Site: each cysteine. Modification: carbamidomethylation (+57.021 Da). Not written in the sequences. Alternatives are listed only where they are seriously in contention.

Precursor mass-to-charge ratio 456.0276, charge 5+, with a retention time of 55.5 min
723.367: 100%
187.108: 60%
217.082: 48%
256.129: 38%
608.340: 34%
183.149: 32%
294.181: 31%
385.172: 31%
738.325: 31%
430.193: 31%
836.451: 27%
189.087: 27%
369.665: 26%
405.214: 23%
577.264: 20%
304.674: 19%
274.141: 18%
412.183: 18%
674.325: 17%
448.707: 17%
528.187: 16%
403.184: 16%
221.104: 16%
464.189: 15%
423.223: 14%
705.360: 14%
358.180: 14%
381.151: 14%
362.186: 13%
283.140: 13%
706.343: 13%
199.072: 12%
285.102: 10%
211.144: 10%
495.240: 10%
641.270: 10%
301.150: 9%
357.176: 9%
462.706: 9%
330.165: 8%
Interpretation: SVSELPIM(ox)HQDWLN(deam)GKEFK with an M+1 precursor - strong, 85% or anything else - very weak, 15%
Modified residues: oxidation on M8 and deamidation on N14; Cleavages seen: 8 of 18; Precursor neutral mass: 2275.102 Da (M+1 peak); Stretches of unproven order: S1-V2, L5-W12, G15-K16, F18-K19
Ion assignments:
* 183.149 = internal-LP-CO
* 187.108 = b2+
* 189.087 = internal-SE-CO
* 199.072 = internal-SE-H2O
* 211.144 = internal-LP
* 217.082 = internal-SE
* 256.129 = b3-H2O+
* 274.141 = b3+
* 285.102 = internal-M(ox)H
* 294.181 = y2+
* 301.150 = internal-N(deam)GK
* 304.674 = y5++
* 330.165 = internal-SEL
* 358.180 = internal-PIM(ox)
* 362.186 = y6++
* 381.151 = internal-HQD
* 385.172 = b4-H2O+
* 403.184 = b4+
* 405.214 = y3-H2O+
* 423.223 = y3+
* 430.193 = internal-N(deam)GKE
* 495.240 = internal-PIM(ox)H
* 528.187 = internal-M(ox)HQD
* 608.340 = y5+
* 705.360 = y6-H2O+
* 706.343 = y6-NH3+
* 723.367 = y6+
* 738.325 = internal-PIM(ox)HQD
* 836.451 = y7+

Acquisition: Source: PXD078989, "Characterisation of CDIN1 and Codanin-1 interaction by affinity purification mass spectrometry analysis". Organism: Homo sapiens. Sample details: strain: HUDEP-2. Digestion of the proteins employed trypsin. Fragmentation by HCD; spectra measured on Q Exactive.